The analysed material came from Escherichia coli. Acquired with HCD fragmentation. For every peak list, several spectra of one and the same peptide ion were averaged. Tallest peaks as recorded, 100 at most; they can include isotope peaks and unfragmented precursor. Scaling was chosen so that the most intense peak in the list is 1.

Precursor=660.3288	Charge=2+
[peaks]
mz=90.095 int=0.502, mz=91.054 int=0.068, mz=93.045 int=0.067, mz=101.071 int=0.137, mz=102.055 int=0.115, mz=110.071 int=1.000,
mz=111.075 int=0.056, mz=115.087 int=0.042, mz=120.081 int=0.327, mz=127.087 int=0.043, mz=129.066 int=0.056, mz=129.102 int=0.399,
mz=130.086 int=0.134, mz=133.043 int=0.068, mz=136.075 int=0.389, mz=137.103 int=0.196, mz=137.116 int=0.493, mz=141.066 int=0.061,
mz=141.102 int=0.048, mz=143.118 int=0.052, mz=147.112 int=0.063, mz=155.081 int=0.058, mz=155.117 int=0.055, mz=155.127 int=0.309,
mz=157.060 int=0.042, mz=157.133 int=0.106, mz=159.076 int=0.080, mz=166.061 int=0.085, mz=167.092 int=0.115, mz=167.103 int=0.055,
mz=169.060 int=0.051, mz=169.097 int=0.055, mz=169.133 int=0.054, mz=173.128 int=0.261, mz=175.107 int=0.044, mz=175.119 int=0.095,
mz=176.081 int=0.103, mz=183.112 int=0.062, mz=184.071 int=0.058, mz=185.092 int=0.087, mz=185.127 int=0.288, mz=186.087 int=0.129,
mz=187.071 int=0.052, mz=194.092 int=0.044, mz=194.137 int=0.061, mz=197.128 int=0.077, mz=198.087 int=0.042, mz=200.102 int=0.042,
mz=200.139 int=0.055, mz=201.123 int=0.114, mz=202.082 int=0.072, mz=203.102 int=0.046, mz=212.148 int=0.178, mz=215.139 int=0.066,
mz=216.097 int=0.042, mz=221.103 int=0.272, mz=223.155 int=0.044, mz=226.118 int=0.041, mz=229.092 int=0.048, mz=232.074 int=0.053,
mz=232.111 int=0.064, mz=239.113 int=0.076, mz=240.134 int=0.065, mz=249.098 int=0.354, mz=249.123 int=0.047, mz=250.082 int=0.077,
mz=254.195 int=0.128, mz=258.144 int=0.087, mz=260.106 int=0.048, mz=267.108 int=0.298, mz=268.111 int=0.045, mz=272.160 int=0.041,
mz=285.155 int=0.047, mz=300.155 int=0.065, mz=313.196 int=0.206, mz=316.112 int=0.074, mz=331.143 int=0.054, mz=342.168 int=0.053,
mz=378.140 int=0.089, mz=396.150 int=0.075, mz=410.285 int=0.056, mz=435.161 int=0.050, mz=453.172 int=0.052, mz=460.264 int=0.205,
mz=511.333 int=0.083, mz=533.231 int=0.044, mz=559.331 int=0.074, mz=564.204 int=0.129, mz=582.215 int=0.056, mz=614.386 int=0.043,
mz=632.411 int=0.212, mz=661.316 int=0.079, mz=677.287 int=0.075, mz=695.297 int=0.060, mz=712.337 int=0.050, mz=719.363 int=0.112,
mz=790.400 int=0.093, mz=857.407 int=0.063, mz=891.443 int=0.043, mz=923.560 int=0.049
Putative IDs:
#1 LSNNTAC[Carbamidomethyl]VFTGK[Label:13C(6)15N(2)] - confident, 99%
Elemental formula: C49[13C]6H90N14[15N]2O19S
Calculated monoisotopic mass: 1318.6431 Da
Intensity explained: 23%
Backbone bonds with an ion: 9 of 11
Protein's organism: Escherichia coli
Residues whose order the peaks leave open: L1-S2
Annotated peaks:
* 155.127 = y1
* 212.148 = y2
* 313.196 = y3
* 460.264 = y4
* 559.331 = y5
* 719.363 = y6
* 790.400 = y7
* 891.443 = y8
* 201.123 = b2
* 137.116 = y1-18
* 194.137 = y2-18
* 183.112 = b2-18
* 173.128 = a2
* 120.081 = imm(F)
* 133.043 = imm(C(cam))